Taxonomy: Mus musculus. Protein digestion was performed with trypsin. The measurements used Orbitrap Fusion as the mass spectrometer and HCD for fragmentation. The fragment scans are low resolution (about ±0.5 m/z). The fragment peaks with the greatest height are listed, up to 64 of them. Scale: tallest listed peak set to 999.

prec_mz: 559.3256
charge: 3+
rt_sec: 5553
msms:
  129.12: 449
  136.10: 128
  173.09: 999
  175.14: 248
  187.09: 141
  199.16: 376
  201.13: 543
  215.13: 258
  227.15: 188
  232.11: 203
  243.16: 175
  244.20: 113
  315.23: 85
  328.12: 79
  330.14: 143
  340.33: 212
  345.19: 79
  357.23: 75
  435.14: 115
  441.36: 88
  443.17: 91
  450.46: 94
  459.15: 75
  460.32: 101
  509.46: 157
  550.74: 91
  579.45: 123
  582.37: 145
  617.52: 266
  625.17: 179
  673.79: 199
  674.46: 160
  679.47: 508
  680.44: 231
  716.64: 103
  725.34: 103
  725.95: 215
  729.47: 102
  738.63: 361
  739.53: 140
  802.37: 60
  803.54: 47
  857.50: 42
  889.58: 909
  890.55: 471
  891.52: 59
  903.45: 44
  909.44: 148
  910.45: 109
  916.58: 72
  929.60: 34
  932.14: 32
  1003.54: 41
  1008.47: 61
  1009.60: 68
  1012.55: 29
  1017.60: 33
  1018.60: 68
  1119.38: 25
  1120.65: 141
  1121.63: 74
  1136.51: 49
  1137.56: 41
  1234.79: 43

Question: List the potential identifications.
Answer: SLEILCKPIPFFLR [high]

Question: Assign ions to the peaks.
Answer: 173.09 (a2); 889.58 (y7); 201.13 (b2); 679.47 (y5); 890.55 (y7 isotope); 738.63 (y12++); 617.52 (y10++); 175.14 (y1); 680.44 (y5 isotope); 340.33 (y5++ or y8+++); 673.79 (y11++); 509.46 (y8++); 582.37 (y4); 330.14 (b3); 1120.65 (y9); 729.47 (y12-H2O++); 443.17 (b4); 1121.63 (y9 isotope); 1017.60 (y8)

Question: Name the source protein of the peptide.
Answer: Large ribosomal subunit protein uL15m (Mrpl15, Q9CPR5), residues 182 to 195.

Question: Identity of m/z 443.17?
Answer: Identity of m/z 443.17: b4 - the first 4 residues (SLEI), charge 1+.

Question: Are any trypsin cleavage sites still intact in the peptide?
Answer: It has none.

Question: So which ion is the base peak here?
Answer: You are looking at a2 at m/z 173.09, which corresponds to the first 2 residues (SL), charge 1+, minus CO.